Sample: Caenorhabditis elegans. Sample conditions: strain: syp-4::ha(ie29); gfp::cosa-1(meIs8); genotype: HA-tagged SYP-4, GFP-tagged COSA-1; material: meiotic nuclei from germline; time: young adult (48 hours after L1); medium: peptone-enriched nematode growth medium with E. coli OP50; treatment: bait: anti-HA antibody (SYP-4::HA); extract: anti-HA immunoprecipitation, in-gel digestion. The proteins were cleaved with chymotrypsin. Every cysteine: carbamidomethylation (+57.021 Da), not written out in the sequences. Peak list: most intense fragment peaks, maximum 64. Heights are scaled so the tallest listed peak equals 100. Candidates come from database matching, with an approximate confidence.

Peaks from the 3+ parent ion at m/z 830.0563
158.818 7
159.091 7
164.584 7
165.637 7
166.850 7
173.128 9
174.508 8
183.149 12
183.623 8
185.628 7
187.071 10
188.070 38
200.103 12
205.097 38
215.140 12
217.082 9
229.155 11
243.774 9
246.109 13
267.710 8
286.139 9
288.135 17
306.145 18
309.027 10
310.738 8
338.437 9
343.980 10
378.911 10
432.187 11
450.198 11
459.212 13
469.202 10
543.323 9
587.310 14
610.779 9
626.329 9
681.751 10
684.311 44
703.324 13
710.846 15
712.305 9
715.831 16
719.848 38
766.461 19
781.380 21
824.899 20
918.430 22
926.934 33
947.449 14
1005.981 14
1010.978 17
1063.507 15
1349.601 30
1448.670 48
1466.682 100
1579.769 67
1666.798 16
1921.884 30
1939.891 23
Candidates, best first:
1. RCAAKGGPHSEESVISGESVSGTW (99%)
Modifications: only the fixed ones
Formula: C103H162N32O38S
Explained intensity: 62%
Backbone bonds with an ion: 12 of 23
Protein: Vitelline membrane outer layer protein 1 (CELE_Y57G11A.2, G5EBG1)
Residues: 72-95
Species: Caenorhabditis elegans
Precursor neutral mass: 2487.147 Da
Residues whose order the peaks leave open: R1-A4, G6-S13, G17-E18
Matched peaks: 159.09 (imm. W); 187.07 (int(GE)); 205.10 (y1+); 217.08 (int(SE)); 246.11 (int(SGT)); 288.14 (y2-H2O+); 306.15 (y2+); 432.19 (y4-H2O+); 450.20 (y4+); 459.21 (b4+); 587.31 (b5+); 684.31 (b13++); 781.38 (b8-NH3+); 824.90 (b16-H2O++); 918.43 (b9-NH3+); 926.93 (b18++); 1010.98 (b20-H2O++); 1063.51 (b21++); 1349.60 (b13-H2O+); 1448.67 (b14-H2O+); 1466.68 (b14+); 1579.77 (b15+); 1666.80 (b16+); 1921.88 (b19-H2O+); 1939.89 (b19+)